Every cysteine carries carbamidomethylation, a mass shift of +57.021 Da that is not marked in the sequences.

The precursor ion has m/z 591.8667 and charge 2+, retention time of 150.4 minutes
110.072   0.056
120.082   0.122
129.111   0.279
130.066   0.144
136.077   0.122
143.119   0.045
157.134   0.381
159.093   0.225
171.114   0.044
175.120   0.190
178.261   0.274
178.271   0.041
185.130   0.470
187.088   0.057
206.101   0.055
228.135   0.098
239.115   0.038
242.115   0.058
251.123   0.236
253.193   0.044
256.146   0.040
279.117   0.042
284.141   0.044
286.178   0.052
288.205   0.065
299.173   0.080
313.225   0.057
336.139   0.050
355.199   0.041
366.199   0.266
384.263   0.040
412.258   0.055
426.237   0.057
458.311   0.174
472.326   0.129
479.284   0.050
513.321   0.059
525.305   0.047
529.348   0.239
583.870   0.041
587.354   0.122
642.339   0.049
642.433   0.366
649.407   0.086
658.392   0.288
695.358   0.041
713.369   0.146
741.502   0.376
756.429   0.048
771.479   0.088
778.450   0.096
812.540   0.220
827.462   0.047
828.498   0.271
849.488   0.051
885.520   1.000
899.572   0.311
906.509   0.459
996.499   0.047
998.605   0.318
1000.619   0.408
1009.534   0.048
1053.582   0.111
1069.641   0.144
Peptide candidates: {"IAIGGLADAIIR": "99%"}
PTMs: none
Precursor error: +4.8 ppm
Matched intensity: 38%
Bond coverage: 10 of 11
Source protein: Hypothetical conserved protein (RHE_PD00079, Q8KL08)
Protein positions: 667-678
Protein's organism: Rhizobium etli
Precursor neutral mass: 1181.719 Da
Peak annotations:
110.072   0.056 "?"
120.082   0.122 "?"
129.111   0.279 "?"
130.066   0.144 "?"
136.077   0.122 "?"
143.119   0.045 "?"
157.134   0.381 "a_2"
159.093   0.225 "?"
171.114   0.044 "?"
175.120   0.190 "y_1"
178.261   0.274 "?"
178.271   0.041 "?"
185.130   0.470 "b_2"
187.088   0.057 "?"
206.101   0.055 "?"
228.135   0.098 "int(IGG)"
239.115   0.038 "?"
242.115   0.058 "?"
251.123   0.236 "?"
253.193   0.044 "?"
256.146   0.040 "?"
279.117   0.042 "?"
284.141   0.044 "?"
286.178   0.052 "?"
288.205   0.065 "y_2"
299.173   0.080 "int(AIGG)"
313.225   0.057 "?"
336.139   0.050 "?"
355.199   0.041 "?"
366.199   0.266 "?"
384.263   0.040 "y_3-17"
412.258   0.055 "b_5"
426.237   0.057 "?"
458.311   0.174 "?"
472.326   0.129 "y_4"
479.284   0.050 "?"
513.321   0.059 "?"
525.305   0.047 "?"
529.348   0.239 "?"
583.870   0.041 "?"
587.354   0.122 "y_5"
642.339   0.049 "?"
642.433   0.366 "?"
649.407   0.086 "?"
658.392   0.288 "y_6"
695.358   0.041 "?"
713.369   0.146 "?"
741.502   0.376 "?"
756.429   0.048 "?"
771.479   0.088 "y_7"
778.450   0.096 "?"
812.540   0.220 "?"
827.462   0.047 "?"
828.498   0.271 "y_8"
849.488   0.051 "?"
885.520   1.000 "y_9"
899.572   0.311 "?"
906.509   0.459 "?"
996.499   0.047 "?"
998.605   0.318 "y_10"
1000.619   0.408 "?"
1009.534   0.048 "?"
1053.582   0.111 "?"
1069.641   0.144 "y_11"

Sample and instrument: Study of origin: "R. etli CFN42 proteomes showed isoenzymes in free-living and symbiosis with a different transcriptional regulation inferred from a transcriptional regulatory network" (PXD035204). Organism: Rhizobium etli CFN 42. Sample details: strain: CFN42; material: bacteroids from root nodules; setting: symbiosis with Phaseolus vulgaris; time: 18 days post-inoculation. Cleavage enzyme: trypsin. How were the spectra acquired? On LTQ, using HCD.